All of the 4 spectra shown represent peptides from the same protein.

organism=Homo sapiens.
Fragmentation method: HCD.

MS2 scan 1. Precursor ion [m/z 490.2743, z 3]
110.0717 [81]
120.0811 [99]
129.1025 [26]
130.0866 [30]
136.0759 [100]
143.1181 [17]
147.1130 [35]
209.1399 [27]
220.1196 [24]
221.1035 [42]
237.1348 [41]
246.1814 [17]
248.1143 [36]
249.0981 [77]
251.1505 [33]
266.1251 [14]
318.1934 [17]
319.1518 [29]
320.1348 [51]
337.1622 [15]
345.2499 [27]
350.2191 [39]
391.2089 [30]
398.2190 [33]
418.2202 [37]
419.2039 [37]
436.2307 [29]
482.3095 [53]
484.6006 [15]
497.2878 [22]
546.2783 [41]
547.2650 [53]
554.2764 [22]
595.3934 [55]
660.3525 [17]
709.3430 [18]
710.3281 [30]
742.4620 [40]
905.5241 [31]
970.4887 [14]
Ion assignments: 110.0717 -> immonium H, 120.0811 -> immonium F, 129.1025 -> y1-H2O, 130.0866 -> y1-NH3, 136.0759 -> immonium Y, 147.1130 -> y1, 209.1399 -> HV-CO internal, 237.1348 -> HV internal, 246.1814 -> y2, 248.1143 -> b2-H2O, 249.0981 -> b2-NH3, 251.1505 -> LH internal, 266.1251 -> b2, 319.1518 -> b3-H2O, 320.1348 -> b3-NH3, 337.1622 -> b3, 345.2499 -> y3, 350.2191 -> LHV internal, 398.2190 -> FLH internal, 418.2202 -> b4-H2O, 419.2039 -> b4-NH3, 436.2307 -> b4, 482.3095 -> y4, 484.6006 -> precursor-NH3^3, 497.2878 -> FLHV internal, 546.2783 -> b5-H2O, 547.2650 -> b5-NH3, 554.2764 -> b9-NH3^2, 595.3934 -> y5, 709.3430 -> b6-H2O, 710.3281 -> b6-NH3, 742.4620 -> y6, 905.5241 -> y7
Possible identities: {"QHAVQYFLHVVK": 0.99}

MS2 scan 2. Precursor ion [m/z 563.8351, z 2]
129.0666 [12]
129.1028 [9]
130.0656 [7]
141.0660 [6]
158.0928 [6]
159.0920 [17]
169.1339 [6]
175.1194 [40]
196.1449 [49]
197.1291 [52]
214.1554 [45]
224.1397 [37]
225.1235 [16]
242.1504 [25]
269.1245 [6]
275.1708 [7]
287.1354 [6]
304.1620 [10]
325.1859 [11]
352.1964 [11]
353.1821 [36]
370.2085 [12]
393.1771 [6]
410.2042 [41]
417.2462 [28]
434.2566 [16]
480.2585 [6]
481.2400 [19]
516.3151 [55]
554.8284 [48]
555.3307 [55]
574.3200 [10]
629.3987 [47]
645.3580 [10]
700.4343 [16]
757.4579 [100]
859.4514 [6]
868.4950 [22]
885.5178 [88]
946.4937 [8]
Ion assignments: 129.0666 -> GA internal, 158.0928 -> y1-NH3, 175.1194 -> y1, 214.1554 -> a2, 224.1397 -> b2-H2O, 225.1235 -> b2-NH3, 242.1504 -> b2, 287.1354 -> y2-NH3, 304.1620 -> y2, 352.1964 -> b3-H2O, 353.1821 -> b3-NH3, 370.2085 -> b3, 410.2042 -> b4-NH3, 417.2462 -> y3, 434.2566 -> y8-H2O^2, 480.2585 -> b5-H2O, 481.2400 -> b5-NH3, 516.3151 -> y4, 554.8284 -> precursor-H2O^2, 555.3307 -> precursor-H2O^2 13C, 629.3987 -> y5, 700.4343 -> y6, 757.4579 -> y7, 868.4950 -> y8-NH3, 885.5178 -> y8
Possible identities: {"QLQGAIVIER": 0.99}

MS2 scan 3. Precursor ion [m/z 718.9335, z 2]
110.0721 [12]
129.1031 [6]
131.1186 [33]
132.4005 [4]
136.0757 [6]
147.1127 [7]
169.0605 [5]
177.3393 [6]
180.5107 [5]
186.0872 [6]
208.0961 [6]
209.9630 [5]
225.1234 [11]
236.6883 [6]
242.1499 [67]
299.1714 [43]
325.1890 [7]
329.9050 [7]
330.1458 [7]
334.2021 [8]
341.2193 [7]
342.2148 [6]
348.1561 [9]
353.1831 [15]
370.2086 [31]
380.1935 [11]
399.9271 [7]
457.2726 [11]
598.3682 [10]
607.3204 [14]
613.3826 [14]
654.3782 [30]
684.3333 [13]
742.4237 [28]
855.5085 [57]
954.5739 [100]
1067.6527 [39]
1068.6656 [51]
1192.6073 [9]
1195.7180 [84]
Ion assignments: 129.1031 -> y1-H2O, 147.1127 -> y1, 186.0872 -> QG internal, 225.1234 -> b2-NH3, 242.1499 -> b2, 299.1714 -> b3, 341.2193 -> GAIV internal, 342.2148 -> y3-H2O, 353.1831 -> b4-NH3, 370.2086 -> b4, 457.2726 -> y4, 598.3682 -> y11^2, 613.3826 -> y5, 742.4237 -> y6, 855.5085 -> y7, 954.5739 -> y8, 1067.6527 -> y9, 1195.7180 -> y11
Possible identities: {"LQGAIVIERPNVK": 0.99}

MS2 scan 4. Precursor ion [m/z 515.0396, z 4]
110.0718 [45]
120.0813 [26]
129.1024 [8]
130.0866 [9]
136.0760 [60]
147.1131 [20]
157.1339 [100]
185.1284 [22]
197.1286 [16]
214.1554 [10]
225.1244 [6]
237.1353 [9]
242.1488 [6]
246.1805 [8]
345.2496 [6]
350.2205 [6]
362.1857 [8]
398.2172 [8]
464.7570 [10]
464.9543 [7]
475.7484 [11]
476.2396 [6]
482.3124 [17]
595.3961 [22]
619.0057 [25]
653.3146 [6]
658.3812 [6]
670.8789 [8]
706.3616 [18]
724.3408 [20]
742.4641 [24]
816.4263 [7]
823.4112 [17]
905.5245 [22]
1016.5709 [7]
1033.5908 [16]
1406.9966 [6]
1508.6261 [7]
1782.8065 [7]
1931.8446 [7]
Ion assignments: 110.0718 -> immonium H, 120.0813 -> immonium F, 129.1024 -> y1-H2O, 130.0866 -> y1-NH3, 136.0760 -> immonium Y, 147.1131 -> y1, 157.1339 -> a2, 185.1284 -> b2, 214.1554 -> LQ-CO internal, 237.1353 -> HV internal, 242.1488 -> LQ internal, 246.1805 -> y2, 345.2496 -> y3, 350.2205 -> LHV internal, 398.2172 -> FLH internal, 482.3124 -> y4, 595.3961 -> y5, 670.8789 -> y11^2, 742.4641 -> y6, 905.5245 -> y7, 1016.5709 -> y8-NH3, 1033.5908 -> y8
Possible identities: {"ALQLYQHAVQYFLHVVK": 0.99}

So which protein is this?
Vacuolar protein sorting-associated protein 4B (VPS4B, O75351).

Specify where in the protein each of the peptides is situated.
ALQLYQHAVQYFLHVVK (30-46), QHAVQYFLHVVK (35-46), QLQGAIVIER (119-128), LQGAIVIERPNVK (120-132).

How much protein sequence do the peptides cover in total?
Coverage = 31/444 residues = 7%.